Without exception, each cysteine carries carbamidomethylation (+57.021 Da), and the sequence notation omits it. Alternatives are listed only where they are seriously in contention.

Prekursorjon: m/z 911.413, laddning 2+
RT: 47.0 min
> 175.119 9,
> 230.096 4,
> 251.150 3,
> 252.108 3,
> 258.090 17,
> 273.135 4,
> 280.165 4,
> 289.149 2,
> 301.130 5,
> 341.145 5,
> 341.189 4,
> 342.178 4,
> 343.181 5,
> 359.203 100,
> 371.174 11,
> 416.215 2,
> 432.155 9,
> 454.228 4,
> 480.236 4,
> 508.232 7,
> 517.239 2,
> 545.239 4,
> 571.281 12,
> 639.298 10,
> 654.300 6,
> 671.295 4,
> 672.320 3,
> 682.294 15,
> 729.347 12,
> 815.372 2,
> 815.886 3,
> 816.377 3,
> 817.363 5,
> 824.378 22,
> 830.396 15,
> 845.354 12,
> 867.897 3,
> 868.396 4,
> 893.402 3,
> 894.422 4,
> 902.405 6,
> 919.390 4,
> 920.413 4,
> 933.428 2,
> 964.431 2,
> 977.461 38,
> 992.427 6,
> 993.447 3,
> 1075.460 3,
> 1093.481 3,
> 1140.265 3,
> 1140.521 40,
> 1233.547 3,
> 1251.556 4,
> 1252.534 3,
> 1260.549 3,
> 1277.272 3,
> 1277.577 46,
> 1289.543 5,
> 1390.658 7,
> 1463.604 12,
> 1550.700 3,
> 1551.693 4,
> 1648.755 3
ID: SSPCIHYFTGTPDPSR 99%
PTMs: only the fixed ones | Chemical formula: C79H116N22O26S | Calculated mass: 1820.8152 Da | Bond coverage: 13 of 15 | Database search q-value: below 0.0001 | From protein: Secernin-1 (SCRN1, Q12765) | Organism: Homo sapiens | Precursor neutral mass: 1820.811 Da
Annotated peaks:
> 175.119 9 y1,
> 230.096 4 PC-CO internal,
> 251.150 3 IH internal,
> 252.108 3 none,
> 258.090 17 PC internal,
> 273.135 4 HY-CO internal,
> 280.165 4 none,
> 289.149 2 none,
> 301.130 5 HY internal,
> 341.145 5 none,
> 341.189 4 y3-H2O,
> 342.178 4 y3-NH3,
> 343.181 5 none,
> 359.203 100 y3,
> 371.174 11 PCI internal,
> 416.215 2 none,
> 432.155 9 b4,
> 454.228 4 none,
> 480.236 4 y9-H2O²⁺,
> 508.232 7 PCIH internal,
> 517.239 2 a5,
> 545.239 4 b5,
> 571.281 12 y5,
> 639.298 10 y11²⁺,
> 654.300 6 a6,
> 671.295 4 PCIHY internal,
> 672.320 3 y6,
> 682.294 15 b6,
> 729.347 12 y7,
> 815.372 2 y14-H2O²⁺,
> 815.886 3 none,
> 816.377 3 none,
> 817.363 5 a7,
> 824.378 22 y14²⁺,
> 830.396 15 y8,
> 845.354 12 b7,
> 867.897 3 y15²⁺,
> 868.396 4 y15²⁺+i,
> 893.402 3 none,
> 894.422 4 none,
> 902.405 6 parent-H2O²⁺,
> 919.390 4 none,
> 920.413 4 none,
> 933.428 2 none,
> 964.431 2 a8,
> 977.461 38 y9,
> 992.427 6 b8,
> 993.447 3 none,
> 1075.460 3 b9-H2O,
> 1093.481 3 b9,
> 1140.265 3 none,
> 1140.521 40 y10,
> 1233.547 3 b11-H2O,
> 1251.556 4 b11,
> 1252.534 3 none,
> 1260.549 3 y11-NH3,
> 1277.272 3 none,
> 1277.577 46 y11,
> 1289.543 5 none,
> 1390.658 7 y12,
> 1463.604 12 b13,
> 1550.700 3 y13,
> 1551.693 4 y13+i,
> 1648.755 3 none

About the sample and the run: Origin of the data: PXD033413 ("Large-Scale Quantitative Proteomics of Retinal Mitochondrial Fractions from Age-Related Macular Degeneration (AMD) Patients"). The specimen is from Homo sapiens. Sample details: material: retinal pigment epithelium, organelle-enriched fraction; clinical group: early AMD (Minnesota Grading System stage 2). For digestion, trypsin was used. Spectrometer: Orbitrap Fusion Lumos.